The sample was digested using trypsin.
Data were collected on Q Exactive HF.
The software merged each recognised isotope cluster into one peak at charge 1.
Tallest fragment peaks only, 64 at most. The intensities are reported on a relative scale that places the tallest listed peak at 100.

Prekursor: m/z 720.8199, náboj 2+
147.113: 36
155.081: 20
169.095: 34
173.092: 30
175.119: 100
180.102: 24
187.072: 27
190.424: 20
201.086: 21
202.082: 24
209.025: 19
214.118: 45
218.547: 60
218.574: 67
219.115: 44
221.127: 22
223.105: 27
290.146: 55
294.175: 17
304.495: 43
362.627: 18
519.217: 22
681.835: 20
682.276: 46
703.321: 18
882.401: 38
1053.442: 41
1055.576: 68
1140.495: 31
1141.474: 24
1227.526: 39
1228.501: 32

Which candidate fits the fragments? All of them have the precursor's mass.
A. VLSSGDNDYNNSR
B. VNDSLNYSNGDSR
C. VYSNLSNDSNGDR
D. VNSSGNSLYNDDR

Candidate D: VNSSGNSLYNDDR. The matched b and y ions number 2 for A, 3 for B, 2 for C and 9 for D.

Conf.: 0.99
Matched peaks: 175.119 is y1 | 290.146 is y2 | 682.276 is y5 | 214.118 is b2 | 1053.442 is y9 | 1227.526 is y11 | 882.401 is y7 | 1140.495 is y10 | 519.217 is y4